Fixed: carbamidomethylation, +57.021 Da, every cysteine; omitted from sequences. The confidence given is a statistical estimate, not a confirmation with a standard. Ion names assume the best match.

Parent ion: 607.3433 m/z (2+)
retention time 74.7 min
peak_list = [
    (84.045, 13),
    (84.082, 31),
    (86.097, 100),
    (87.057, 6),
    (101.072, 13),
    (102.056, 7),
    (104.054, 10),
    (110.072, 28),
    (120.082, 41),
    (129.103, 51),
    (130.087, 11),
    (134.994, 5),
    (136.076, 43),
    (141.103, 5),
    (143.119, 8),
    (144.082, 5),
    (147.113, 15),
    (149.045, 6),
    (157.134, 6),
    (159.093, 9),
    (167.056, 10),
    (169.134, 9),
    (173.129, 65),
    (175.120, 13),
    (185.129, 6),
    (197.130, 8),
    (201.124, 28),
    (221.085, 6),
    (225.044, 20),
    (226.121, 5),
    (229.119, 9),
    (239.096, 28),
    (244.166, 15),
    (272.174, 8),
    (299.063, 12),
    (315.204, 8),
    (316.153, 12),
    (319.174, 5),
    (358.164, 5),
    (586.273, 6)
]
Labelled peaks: 84.045 imm E-H2O, 84.082 imm K-NH3, 86.097 imm L/I, 102.056 imm E, 129.103 y1-H2O, 130.087 y1-NH3, 147.113 y1, 173.129 a2, 201.124 b2, 244.166 y2, 315.204 y3, 316.153 b3, 358.164 int. IDE
Call: TVDIIDEIAPK, confident, 99%
Modifications: none
Calculated monoisotopic mass: 1212.6602 Da
Precursor mass error: +9.8 ppm
Bonds covered: 5 of 10
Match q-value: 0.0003
Measured neutral mass: 1212.672 Da

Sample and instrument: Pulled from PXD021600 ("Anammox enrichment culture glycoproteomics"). Species in the dataset: Candidatus Kuenenia stuttgartensis and Candidatus Brocadia sapporoensis. Sample conditions: material: enrichment culture biomass. The proteins were cleaved with trypsin. The instrument was Q Exactive, and the fragmentation method was HCD.